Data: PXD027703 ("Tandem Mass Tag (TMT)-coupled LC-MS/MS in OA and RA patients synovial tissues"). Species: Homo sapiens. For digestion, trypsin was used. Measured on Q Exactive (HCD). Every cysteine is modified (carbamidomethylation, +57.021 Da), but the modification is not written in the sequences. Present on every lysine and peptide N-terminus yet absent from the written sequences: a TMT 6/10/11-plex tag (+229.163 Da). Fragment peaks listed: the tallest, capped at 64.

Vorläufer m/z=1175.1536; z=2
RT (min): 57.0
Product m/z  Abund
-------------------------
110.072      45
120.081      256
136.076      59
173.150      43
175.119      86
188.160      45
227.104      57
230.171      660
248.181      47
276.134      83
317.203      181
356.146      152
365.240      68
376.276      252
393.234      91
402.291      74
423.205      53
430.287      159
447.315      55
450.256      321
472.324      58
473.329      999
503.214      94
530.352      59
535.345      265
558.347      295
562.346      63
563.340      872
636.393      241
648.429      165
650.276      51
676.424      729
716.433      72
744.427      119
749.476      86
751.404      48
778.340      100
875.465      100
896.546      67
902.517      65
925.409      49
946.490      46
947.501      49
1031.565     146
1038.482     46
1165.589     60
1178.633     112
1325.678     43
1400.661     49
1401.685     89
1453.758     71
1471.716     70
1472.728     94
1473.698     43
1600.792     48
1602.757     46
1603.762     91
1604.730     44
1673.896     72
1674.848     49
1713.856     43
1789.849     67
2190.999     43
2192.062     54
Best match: YGLIPEEFFQFLYPK
Match probability: 0.99
Other contenders: none found
Modified residues: only the fixed ones
Bond coverage: 12 of 14
Protein match: ATP synthase peripheral stalk subunit b, mitochondrial (ATP5PB, P24539)
Protein positions: 56-70
Organism: Homo sapiens
Labelled peaks: y1 (376.28) | y2 (473.33) | y3 (636.39) | y4 (749.48) | y5 (896.55) | b1 (393.23) | b2 (450.26) | b3 (563.34) | b4 (676.42) | b6 (902.52) | b7 (1031.57) | b8 (1178.63) | b10 (1453.76) | a1 (365.24) | a3 (535.35) | a4 (648.43) | int(PE) (227.10) | int(FQ) (276.13) | int(PEE) (356.15) | int(FFQ) (423.21) | int(PEEF) (503.21) | int(PEEFFQ) (778.34) | imm. F (120.08) | imm. Y (136.08) | intact tag (230.17)
Likely co-fragmented peptide: SLQWMAGGTFTGEALQYTR (2+, m/z 1173.60): y1 (175.12) | b2 (430.29) | b3 (558.35) | b4 (744.43) | b5 (875.47) | y14 (1471.72) | y15 (1602.76)